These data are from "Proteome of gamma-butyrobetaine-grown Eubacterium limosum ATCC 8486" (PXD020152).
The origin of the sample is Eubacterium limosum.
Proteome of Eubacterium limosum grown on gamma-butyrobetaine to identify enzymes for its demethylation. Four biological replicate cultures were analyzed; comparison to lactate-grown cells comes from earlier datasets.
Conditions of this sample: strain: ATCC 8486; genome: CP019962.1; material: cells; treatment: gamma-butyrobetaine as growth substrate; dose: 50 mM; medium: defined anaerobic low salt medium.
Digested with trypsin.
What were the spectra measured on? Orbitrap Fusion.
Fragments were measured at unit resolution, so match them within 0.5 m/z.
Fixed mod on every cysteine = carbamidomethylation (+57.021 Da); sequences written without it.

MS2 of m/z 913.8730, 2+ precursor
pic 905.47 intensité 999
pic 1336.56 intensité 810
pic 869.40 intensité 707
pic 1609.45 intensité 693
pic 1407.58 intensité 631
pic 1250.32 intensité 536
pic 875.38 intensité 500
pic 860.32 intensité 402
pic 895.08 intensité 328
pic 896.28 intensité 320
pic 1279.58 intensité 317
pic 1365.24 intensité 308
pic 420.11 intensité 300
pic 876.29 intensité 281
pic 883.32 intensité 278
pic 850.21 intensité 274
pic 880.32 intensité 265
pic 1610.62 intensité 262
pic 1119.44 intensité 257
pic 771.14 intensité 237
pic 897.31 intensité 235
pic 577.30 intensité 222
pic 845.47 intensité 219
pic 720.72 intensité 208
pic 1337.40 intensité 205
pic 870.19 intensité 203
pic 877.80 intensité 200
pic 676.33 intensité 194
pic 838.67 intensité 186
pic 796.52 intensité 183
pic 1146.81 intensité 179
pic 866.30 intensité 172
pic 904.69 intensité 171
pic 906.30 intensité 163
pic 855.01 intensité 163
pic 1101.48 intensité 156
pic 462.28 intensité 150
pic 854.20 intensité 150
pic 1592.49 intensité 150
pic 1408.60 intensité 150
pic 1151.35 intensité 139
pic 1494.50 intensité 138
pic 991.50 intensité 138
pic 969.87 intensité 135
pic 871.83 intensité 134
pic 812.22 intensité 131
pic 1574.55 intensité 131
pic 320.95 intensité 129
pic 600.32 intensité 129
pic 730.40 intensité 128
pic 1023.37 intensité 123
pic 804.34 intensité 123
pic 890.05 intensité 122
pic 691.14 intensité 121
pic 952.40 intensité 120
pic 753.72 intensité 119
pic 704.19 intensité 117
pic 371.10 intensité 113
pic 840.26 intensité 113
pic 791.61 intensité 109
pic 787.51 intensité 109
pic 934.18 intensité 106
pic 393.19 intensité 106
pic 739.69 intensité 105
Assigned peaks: {"y4": 462.28, "y5": 577.30, "y6": 676.33, "y7": 804.34, "y8": 875.38, "y10": 1119.44, "y11": 1279.58, "y12": 1336.56, "y13": 1407.58, "y13^2": 704.19, "y14^2": 753.72, "b2": 320.95, "b3": 420.11, "b8": 952.40, "b9": 1023.37, "b10": 1151.35, "b11": 1250.32, "b12": 1365.24, "b13": 1494.50, "b14": 1609.45, "y10-H2O": 1101.48, "b8-H2O": 934.18, "b14-NH3": 1592.49, "precursor-H2O^2": 904.69, "y8 isotope": 876.29, "y12 isotope": 1337.40, "y13 isotope": 1408.60, "b14 isotope": 1610.62}
Rank 1: CCVAGCEDAKVDEDAK, firm
Modifications: only the fixed ones; Share of listed intensity explained: 48%; Bonds covered: 12 of 15; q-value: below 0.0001